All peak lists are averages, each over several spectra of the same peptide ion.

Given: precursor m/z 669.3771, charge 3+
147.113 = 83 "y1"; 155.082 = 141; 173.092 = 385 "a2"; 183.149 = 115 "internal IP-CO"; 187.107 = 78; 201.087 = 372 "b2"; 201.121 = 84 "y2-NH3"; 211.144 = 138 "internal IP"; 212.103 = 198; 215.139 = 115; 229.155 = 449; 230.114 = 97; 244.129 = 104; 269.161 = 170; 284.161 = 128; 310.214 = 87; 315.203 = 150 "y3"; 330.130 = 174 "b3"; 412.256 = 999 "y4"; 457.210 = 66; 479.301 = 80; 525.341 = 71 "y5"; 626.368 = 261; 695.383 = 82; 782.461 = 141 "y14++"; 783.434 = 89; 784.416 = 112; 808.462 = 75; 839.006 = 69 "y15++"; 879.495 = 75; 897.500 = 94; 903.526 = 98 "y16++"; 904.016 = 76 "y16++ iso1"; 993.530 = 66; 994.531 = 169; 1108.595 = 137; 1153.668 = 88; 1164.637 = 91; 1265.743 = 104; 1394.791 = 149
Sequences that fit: {"AEELAEERILDVLIPPAK": 0.90}
Matched intensity: 47%

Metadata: The biological source of the sample is Escherichia coli. Method used for fragmentation: HCD.